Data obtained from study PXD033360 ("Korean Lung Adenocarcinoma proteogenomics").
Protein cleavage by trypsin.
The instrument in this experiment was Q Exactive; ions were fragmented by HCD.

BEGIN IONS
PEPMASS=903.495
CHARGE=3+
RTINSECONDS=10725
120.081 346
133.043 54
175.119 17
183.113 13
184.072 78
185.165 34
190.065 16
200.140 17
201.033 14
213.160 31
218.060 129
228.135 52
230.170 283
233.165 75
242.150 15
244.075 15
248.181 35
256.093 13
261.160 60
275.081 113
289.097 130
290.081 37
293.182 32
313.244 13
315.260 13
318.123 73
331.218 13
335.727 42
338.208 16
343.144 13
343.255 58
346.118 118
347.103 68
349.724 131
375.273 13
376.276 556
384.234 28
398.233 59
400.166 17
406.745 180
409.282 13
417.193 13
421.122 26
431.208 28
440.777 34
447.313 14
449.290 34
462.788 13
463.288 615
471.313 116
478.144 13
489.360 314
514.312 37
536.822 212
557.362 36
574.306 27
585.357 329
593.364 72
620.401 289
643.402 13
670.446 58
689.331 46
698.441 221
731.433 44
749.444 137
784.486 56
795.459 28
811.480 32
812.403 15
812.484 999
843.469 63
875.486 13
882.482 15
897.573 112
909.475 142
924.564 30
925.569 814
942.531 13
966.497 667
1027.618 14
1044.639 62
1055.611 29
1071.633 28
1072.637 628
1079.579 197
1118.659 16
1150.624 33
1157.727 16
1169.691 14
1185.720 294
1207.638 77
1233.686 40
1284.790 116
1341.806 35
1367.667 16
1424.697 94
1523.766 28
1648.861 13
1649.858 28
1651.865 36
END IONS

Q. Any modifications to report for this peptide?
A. Yes, it is modified: a TMT 6/10/11-plex tag on the N-terminus, carbamidomethylation on C11, carbamidomethylation on C16 and a TMT 6/10/11-plex tag on K20.

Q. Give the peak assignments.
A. 376.276: y_1 +K[+229.1629] | 489.360: y_2 +L | 620.401: y_3 +M | 749.444: y_4 +E | 909.475: y_5 +C[+57.0215] | 966.497: y_6 +G | 1079.579: y_7 +I | 1150.624: y_8 +A | 1207.638: y_9 +G | 1367.667: y_10 +C[+57.0215] | 1424.697: y_11 +G | 1523.766: y_12 +V | 343.255: b_1 +[+229.1629]-L | 471.313: b_2 +Q | 585.357: b_3 +N | 698.441: b_4 +L | 812.484: b_5 +N | 925.569: b_6 +I | 1072.637: b_7 +F | 1185.720: b_8 +L | 1284.790: b_9 +V | 1341.806: b_10 +G | 731.433: y_4-H2O | 795.459: b_5-NH3 | 1055.611: b_7-NH3 | 315.260: a_1 | 557.362: a_3 | 670.446: a_4 | 784.486: a_5 | 897.573: a_6 | 1044.639: a_7 | 1157.727: a_8 | 185.165: internal-LV-CO | 190.065: internal-GC[+57.0215]-CO | 200.140: internal-NL-CO | 213.160: internal-LV | 218.060: internal-GC[+57.0215] | 228.135: internal-NL | 233.165: internal-IF-CO | 242.150: internal-GAI | 261.160: internal-IF | 275.081: internal-GC[+57.0215]G | 289.097: internal-C[+57.0215]GA | 290.081: internal-C[+57.0215]E | 346.118: internal-GC[+57.0215]GA | 347.103: internal-GC[+57.0215]E | 421.122: internal-C[+57.0215]EM | 478.144: internal-GC[+57.0215]EM | 120.081: imm F | 133.043: imm C(cam) | 230.170: whole tag

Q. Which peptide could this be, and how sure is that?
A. [+229.1629]-LQNLNIFLVGC[+57.0215]GAIGC[+57.0215]EMLK[+229.1629]
Probability: 99%
Alternatives: none

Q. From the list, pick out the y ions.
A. y1, y2, y3, y4, y5, y6, y7, y8, y9, y10, y11 and y12.

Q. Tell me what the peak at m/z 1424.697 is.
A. m/z 1424.697 is labelled y_11, which refers to the last 11 residues (GCGAIGCEMLK), charge 1+.

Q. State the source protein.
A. Ubiquitin-like modifier-activating enzyme 6 (UBA6, A0AVT1), residues 458 to 477.